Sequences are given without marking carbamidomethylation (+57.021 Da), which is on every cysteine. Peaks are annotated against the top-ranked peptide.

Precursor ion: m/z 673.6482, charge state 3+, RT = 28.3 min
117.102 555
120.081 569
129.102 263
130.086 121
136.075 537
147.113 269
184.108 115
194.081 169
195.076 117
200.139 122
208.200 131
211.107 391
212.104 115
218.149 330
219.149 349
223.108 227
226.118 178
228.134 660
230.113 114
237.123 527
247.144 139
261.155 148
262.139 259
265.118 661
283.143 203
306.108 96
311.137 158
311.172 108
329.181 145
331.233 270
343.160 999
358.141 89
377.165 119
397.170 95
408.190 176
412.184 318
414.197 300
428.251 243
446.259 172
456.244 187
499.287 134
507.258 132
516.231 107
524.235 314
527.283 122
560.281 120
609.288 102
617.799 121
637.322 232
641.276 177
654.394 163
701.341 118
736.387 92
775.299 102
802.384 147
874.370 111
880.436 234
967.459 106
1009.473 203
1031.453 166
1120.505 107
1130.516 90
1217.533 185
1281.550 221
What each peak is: 147.113 = y1 +K, 261.155 = y2 +N, 408.190 = y3 +M[Oxidation], 507.258 = y4 +V, 701.341 = y6 +GH, 802.384 = y7 +T, 1031.453 = y9 +ND, 516.231 = y9++, 1281.550 = y11 +SY, 641.276 = y11++, 228.134 = b2 +VQ, 329.181 = b3 +T, 129.102 = y1-H2O, 130.086 = y1-NH3, 967.459 = y9-CH4SO, 1130.516 = y10-CH4SO, 211.107 = b2-NH3, 311.172 = b3-H2O, 200.139 = a2, 412.184 = int TYF, 120.081 = Imm-F, 136.075 = Imm-Y
Leading candidate: VQTYFVSYNDTGHVM[Oxidation]NK
Probability correct: 99%
Other possibilities: none
Chemical formula: C89H131N23O29S
Theoretical neutral mass: 2017.9204 Da
Precursor mass error: +1.2 ppm
Intensity explained: 35%
Cleavages seen: 10 of 16

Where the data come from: Cleavage enzyme: trypsin. Recorded with HCD fragmentation (instrument: Q Exactive).